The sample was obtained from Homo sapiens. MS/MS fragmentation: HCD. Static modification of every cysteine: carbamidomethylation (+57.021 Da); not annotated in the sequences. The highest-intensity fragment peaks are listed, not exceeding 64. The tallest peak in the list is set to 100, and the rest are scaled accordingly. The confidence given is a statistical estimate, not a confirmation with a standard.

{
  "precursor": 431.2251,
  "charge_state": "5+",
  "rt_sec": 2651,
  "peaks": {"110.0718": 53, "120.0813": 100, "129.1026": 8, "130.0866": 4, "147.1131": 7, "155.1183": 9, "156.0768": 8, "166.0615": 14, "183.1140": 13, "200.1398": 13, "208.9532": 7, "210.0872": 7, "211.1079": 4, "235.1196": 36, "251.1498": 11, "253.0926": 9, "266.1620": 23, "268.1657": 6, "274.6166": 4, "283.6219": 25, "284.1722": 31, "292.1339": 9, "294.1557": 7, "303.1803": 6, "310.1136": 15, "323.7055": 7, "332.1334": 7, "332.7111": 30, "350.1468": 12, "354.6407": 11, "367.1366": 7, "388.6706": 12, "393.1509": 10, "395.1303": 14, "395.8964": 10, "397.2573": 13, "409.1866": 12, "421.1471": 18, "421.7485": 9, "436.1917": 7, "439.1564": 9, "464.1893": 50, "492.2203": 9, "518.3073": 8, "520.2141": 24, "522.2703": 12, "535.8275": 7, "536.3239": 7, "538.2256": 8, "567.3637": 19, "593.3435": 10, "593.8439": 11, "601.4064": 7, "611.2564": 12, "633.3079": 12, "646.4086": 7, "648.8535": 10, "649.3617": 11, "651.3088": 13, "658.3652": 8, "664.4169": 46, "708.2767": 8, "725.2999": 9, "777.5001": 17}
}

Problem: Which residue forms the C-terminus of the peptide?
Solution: Residue: lysine (K).

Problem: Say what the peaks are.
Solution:
120.0813	immonium F
110.0718	immonium H
464.1893	b4
664.4169	y6
235.1196	b2
284.1722	y2
332.7111	y6^2+
266.1620	y2-18
567.3637	y5
777.5001	y7
310.1136	DGH internal
397.2573	y3
611.2564	b5
409.1866	DGHV internal
350.1468	b3
354.6407	b6-17^2+
593.8439	y11^2+ isotope
251.1498	IH internal
395.8964	y11^3+
593.3435	y11^2+
648.8535	y12-18^2+
725.2999	b6
439.1564	EDGH internal
253.0926	HD internal
708.2767	b6-17
518.3073	PGLIH internal
129.1026	y1-18
536.3239	y10^2+ isotope
147.1131	y1
332.1334	b3-18
367.1366	HDN internal
294.1557	GHV internal
436.1917	a4
535.8275	y10^2+
268.1657	LPG internal
130.0866	y1-17

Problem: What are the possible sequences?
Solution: PHDNFNIEDGHVLPGLIHK
Match confidence: confident
Other candidates: -

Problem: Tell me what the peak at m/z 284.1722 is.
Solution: The identity of the m/z 284.1722 peak is y2: the last 2 residues (HK), charge 1+.

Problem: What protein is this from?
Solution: GDP-L-fucose synthase (GFUS, Q13630), residues 176 to 194.

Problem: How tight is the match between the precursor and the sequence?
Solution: m/z (calc) = 431.2245; error = +1.4 ppm.